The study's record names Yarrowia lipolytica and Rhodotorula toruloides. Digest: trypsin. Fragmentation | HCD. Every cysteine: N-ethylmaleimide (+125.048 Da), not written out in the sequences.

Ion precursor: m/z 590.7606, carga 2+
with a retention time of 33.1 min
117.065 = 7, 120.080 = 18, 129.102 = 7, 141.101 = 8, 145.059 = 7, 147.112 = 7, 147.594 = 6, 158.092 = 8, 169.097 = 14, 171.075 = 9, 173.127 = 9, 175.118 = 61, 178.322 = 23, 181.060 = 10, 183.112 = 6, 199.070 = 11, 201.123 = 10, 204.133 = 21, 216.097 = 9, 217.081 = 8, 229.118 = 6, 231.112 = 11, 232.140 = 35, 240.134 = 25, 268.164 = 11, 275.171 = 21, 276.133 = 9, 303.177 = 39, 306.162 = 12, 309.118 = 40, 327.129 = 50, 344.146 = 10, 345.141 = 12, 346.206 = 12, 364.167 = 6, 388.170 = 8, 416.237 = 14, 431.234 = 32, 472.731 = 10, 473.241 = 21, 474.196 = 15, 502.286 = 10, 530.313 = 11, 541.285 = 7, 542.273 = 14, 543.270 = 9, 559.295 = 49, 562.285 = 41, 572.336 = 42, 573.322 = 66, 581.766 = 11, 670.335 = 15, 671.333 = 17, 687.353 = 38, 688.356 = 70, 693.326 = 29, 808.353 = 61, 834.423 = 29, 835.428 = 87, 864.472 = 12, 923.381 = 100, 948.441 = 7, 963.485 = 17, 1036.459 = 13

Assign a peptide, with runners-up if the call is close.
* GSLDDMSEAAGK, 0.99

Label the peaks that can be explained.
- a2, 117.065
- y1-18, 129.102
- b2, 145.059
- y1, 147.112
- y2, 204.133
- b3-18, 240.134
- y3, 275.171
- int(LDD), 344.146
- y4, 346.206
- y6, 562.285
- precursor-18^2, 581.766
- y7, 693.326
- y8, 808.353
- y9, 923.381
- y10, 1036.459

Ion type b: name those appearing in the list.
b2.